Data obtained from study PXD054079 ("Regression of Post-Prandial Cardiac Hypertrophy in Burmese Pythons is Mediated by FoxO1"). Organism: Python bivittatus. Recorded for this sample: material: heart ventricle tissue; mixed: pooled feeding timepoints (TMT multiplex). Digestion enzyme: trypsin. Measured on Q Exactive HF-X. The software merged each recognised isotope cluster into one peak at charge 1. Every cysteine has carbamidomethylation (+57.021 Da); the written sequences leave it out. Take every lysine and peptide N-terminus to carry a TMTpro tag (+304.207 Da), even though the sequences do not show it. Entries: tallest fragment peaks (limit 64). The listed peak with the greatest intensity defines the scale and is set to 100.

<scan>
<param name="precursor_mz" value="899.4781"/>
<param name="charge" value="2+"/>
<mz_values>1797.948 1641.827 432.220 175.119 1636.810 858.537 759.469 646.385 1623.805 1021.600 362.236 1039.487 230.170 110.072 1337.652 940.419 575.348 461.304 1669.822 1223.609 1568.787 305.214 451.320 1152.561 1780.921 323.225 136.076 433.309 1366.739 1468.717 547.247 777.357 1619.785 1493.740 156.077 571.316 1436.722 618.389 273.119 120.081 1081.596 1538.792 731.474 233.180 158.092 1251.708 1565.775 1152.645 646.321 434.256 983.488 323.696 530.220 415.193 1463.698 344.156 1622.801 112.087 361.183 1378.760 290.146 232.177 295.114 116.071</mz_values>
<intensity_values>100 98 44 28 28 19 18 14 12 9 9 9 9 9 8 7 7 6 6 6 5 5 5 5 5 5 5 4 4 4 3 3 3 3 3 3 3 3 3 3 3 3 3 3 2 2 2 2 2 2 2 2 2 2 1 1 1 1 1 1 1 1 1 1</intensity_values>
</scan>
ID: GVNAIVYMVDAADR
Certainty: firm
Theoretical neutral mass: 1796.9416 Da | Mass error: +0.0 ppm | Explained intensity: 60% | Organism: Python bivittatus | Stretches of unproven order: none
Annotated peaks: 112.087 R-17 immonium | 136.076 Y immonium | 158.092 y1-17 | 175.119 y1 | 273.119 y2-17 | 290.146 y2 | 295.114 int YM | 305.214 whole tag | 344.156 y3-17 | 361.183 y3 | 362.236 b1 | 415.193 y4-17 | 432.220 y4 | 433.309 a2 | 461.304 b2 | 530.220 y5-17 | 547.247 y5 | 575.348 b3 | 618.389 a4 | 646.321 y6 | 646.385 b4 | 731.474 a5 | 759.469 b5 | 777.357 y7 | 858.537 b6 | 940.419 y8 | 1021.600 b7 | 1039.487 y9 | 1152.645 b8 | 1223.609 y11 | 1251.708 b9 | 1337.652 y12 | 1366.739 b10 | 1436.722 y13 | 1797.948 prec